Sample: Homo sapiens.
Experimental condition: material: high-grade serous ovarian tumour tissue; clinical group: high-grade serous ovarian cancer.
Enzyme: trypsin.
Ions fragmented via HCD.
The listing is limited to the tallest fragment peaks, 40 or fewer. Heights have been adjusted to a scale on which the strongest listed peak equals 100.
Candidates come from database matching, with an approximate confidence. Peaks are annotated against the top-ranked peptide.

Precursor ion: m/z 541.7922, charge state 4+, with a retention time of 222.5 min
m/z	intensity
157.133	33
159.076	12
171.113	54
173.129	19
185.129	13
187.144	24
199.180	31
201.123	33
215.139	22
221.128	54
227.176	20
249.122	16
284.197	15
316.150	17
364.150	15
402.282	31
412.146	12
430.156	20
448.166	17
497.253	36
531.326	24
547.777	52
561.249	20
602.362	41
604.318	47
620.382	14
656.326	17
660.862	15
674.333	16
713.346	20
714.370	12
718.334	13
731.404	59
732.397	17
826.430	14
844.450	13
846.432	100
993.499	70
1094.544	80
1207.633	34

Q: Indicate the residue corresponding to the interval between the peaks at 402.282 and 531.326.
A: Taking the difference yields 129.044, in agreement with glutamate (E), residue mass 129.043.

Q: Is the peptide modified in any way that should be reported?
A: No modifications to list.

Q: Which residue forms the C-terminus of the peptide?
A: It is lysine (K).

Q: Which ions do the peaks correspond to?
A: 159.076 (int. GT), 171.113 (b2), 173.129 (int. LS-CO), 187.144 (int. LT-CO), 199.180 (int. IL-CO), 201.123 (int. LS), 215.139 (int. LT), 221.128 (int. TF-CO), 227.176 (int. IL), 249.122 (int. TF), 284.197 (b3), 316.150 (int. SDL), 364.150 (int. TFD), 402.282 (y3), 497.253 (y8++), 531.326 (y4), 547.777 (y9++), 602.362 (y5), 604.318 (y10++), 660.862 (y11++), 713.346 (b8-H2O), 731.404 (y6), 826.430 (b9-H2O), 846.432 (y7), 993.499 (y8), 1094.544 (y9), 1207.633 (y10)

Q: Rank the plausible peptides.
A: GILSGTSDLLLTFDEAEVRK, near certain